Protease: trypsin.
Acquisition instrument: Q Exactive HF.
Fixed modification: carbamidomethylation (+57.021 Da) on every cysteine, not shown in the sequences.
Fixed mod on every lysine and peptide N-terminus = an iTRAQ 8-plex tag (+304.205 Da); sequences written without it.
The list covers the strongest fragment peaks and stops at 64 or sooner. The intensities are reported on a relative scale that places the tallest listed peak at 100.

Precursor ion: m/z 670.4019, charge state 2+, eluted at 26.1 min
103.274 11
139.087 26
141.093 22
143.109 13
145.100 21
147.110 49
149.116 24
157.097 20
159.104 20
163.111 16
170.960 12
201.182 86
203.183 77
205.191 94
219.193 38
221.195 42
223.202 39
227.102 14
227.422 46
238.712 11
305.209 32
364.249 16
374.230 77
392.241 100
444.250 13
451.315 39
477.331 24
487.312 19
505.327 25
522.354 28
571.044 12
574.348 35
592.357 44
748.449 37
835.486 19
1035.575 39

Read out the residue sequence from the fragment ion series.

With m/z 670.4019 and charge 2+, the precursor has a neutral mass of 1338.789 Da.

y fragments, read from the C-terminus, starting with one water and one proton (19.018):
y1 451.315: +432.297 = K(+304.21)
y2 522.354: +71.039 = A
y4 748.449: +226.095 = a gap that could be E + P
y5 835.486: +87.037 = S
Whole peptide (MH+) minus the last y ion: 504.31 = a gap that could be L/I + S, or T + V, after taking off the terminal +304.21

Reading the b ions from the N-terminus, with a proton (1.007) as the start:
b1 392.241: +391.234 = S with the terminal +304.21
b2 505.327: +113.086 = L/I
b3 592.357: +87.030 = S

From these steps alone: SLS(226.095 Da)AK. Any L could be I.

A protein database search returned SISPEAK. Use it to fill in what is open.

PE weighs 226.095, for the gap of 226.095.
Peptide mass: 1338.797 Da (calculated).

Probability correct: 95%
Fragment matches: 392.24 (b1); 592.36 (b3); 451.32 (y1); 748.45 (y4); 574.35 (b3-H2O); 522.35 (y2); 505.33 (b2); 477.33 (a2); 835.49 (y5); 487.31 (b2-H2O); 364.25 (a1)